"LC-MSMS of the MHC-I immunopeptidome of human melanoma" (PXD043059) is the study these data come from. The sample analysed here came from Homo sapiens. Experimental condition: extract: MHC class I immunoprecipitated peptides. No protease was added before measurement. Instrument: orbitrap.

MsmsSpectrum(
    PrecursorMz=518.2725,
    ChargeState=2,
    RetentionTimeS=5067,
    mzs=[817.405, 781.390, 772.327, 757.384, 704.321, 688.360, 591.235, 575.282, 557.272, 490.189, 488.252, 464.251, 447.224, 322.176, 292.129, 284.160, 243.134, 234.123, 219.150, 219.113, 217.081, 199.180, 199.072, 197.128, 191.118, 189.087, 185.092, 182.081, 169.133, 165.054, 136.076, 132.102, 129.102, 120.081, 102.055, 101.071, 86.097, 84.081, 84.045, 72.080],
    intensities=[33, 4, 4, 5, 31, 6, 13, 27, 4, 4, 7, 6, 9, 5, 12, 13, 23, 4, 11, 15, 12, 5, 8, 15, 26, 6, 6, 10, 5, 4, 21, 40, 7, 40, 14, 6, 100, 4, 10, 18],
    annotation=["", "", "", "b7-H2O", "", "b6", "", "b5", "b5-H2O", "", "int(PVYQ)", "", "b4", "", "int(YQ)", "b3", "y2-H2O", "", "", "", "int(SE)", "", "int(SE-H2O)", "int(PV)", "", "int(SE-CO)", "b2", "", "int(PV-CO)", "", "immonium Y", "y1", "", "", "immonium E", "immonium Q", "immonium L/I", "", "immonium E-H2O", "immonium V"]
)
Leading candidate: SPVYQISEL
Confidence in the match: high
Theoretical neutral mass: 1034.5284 Da; Precursor error: +1.9 ppm; Matched intensity: 62%; Backbone bonds with an ion: 6 of 8; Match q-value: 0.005; From protein: Protein BTG3 (BTG3, Q14201); Position in protein: 169-177; Taxon: Homo sapiens; Residues the ladder does not order: S1-P2, S7-E8